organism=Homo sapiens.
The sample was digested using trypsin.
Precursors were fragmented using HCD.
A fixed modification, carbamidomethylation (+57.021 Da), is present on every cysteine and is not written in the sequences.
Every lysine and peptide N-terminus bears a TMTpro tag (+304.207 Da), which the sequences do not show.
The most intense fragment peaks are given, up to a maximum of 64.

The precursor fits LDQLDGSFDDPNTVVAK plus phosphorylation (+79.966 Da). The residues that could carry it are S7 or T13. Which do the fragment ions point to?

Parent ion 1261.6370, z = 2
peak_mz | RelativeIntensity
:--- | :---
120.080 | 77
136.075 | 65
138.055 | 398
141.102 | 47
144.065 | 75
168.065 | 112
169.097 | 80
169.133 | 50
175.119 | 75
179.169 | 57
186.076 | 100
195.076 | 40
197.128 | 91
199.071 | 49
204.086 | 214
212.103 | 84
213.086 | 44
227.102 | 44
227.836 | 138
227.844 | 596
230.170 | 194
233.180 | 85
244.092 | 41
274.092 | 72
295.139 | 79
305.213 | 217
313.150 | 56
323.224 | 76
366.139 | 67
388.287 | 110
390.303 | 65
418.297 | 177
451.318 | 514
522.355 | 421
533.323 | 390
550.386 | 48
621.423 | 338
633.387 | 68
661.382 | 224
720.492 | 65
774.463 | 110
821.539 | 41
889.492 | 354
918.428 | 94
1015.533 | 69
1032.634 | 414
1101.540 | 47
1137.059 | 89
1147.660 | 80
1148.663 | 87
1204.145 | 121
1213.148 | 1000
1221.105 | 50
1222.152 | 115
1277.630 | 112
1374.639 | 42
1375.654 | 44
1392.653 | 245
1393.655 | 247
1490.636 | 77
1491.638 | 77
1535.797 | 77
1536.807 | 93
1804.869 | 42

Result: site S7, LDQLDGS(ph)FDDPNTVVAK. The signal assigned to y7 at 1032.634, y8 at 1147.660 and b10 at 1490.636 is compatible with S7 and not with T13.

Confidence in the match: very high, 99%
Peak labels:
  120.080 immonium F
  212.103 int PN
  213.086 int DP
  244.092 int DQ
  295.139 int PNT-H2O
  305.213 whole tag
  313.150 int PNT
  390.303 a1
  418.297 b1
  451.318 y1
  522.355 y2
  533.323 b2
  621.423 y3
  633.387 a3
  661.382 b3
  720.492 y4
  774.463 b4
  821.539 y5
  889.492 b5
  1015.533 b7-H3PO4
  1032.634 y7
  1147.660 y8
  1148.663 y8 M+1
  1277.630 b9-H3PO4
  1392.653 b10-H3PO4
  1393.655 b10-H3PO4 M+1
  1490.636 b10
  1491.638 b10 M+1
  1535.797 y12-H3PO4
  1536.807 y12-H3PO4 M+1